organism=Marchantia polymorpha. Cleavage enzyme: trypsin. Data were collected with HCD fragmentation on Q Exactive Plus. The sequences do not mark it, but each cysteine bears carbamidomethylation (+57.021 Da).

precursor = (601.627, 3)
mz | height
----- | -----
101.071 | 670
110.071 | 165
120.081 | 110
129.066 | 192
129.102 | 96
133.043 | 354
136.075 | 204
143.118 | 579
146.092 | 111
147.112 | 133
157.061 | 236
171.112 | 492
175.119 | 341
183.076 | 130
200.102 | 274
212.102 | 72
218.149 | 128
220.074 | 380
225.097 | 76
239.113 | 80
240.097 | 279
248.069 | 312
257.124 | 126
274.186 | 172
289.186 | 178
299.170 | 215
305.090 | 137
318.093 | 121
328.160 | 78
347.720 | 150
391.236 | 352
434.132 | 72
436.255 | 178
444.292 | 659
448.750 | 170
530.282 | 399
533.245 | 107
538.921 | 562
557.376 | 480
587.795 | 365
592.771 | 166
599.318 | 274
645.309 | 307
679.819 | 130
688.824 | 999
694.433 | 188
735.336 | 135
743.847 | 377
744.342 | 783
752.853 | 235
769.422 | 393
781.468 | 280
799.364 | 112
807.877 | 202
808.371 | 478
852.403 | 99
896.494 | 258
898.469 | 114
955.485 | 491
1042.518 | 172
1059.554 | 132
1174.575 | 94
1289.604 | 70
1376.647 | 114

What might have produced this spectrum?
VAQQSDDYDSHLGIVR (prob. 0.99)

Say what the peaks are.
y1 = 175.119, y2 = 274.186, y4 = 444.292, y5 = 557.376, y6 = 694.433, y6++ = 347.720, y7 = 781.468, y7++ = 391.236, y8 = 896.494, y8++ = 448.750, y9 = 1059.554, y9++ = 530.282, y10 = 1174.575, y10++ = 587.795, y11 = 1289.604, y11++ = 645.309, y12 = 1376.647, y12++ = 688.824, y13++ = 752.853, y15++ = 852.403, b2 = 171.112, b3 = 299.170, y12-H2O++ = 679.819, y13-H2O++ = 743.847, y13-NH3++ = 744.342, y14-H2O++ = 807.877, y14-NH3++ = 808.371, a2 = 143.118, int AQ = 200.102, int SH = 225.097, int QQ = 257.124, int SDD = 318.093, int AQQ = 328.160, immonium Q = 101.071, immonium H = 110.071, immonium Y = 136.075
Likely also present: CSGEGIYFAAK, charge 2, m/z 601.78; its peaks: y1 = 147.112, y2 = 218.149, b2 = 248.069, y3 = 289.186, b3 = 305.090, b4 = 434.132, y4 = 436.255, y5 = 599.318, y7 = 769.422, y8 = 898.469, y9 = 955.485, y10 = 1042.518